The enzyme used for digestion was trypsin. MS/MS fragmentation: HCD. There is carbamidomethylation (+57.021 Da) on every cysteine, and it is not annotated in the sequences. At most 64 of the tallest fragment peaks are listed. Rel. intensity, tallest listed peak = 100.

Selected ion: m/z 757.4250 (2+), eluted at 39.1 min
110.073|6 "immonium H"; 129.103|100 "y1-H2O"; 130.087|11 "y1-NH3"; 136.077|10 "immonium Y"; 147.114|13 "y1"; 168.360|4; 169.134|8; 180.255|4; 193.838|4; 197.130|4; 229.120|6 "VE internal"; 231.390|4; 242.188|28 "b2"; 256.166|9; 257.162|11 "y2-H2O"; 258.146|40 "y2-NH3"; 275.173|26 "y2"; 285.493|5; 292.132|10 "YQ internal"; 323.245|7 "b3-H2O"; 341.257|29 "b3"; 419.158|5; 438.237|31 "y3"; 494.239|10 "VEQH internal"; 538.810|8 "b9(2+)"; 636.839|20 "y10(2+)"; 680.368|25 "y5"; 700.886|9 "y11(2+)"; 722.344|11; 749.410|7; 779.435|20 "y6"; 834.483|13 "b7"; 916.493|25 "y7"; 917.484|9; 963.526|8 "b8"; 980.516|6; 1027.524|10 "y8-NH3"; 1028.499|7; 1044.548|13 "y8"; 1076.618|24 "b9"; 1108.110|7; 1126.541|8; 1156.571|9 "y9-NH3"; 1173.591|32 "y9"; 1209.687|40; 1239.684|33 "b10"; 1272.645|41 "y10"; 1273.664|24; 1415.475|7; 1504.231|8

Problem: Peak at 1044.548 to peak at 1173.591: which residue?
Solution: They sit 129.043 apart, and that matches glutamate (E) (residue mass 129.043).

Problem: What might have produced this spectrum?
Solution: LKVEQHVELYQK (near certain, 99%)

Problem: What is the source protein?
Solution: Transforming growth factor beta-1 proprotein (TGFB1, P01137), residues 162 to 173.

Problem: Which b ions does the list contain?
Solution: b2, b3, b7, b8, b9 and b10.

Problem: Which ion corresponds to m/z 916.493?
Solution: The peak at m/z 916.493 belongs to y7, i.e. the last 7 residues (HVELYQK), charge 1+.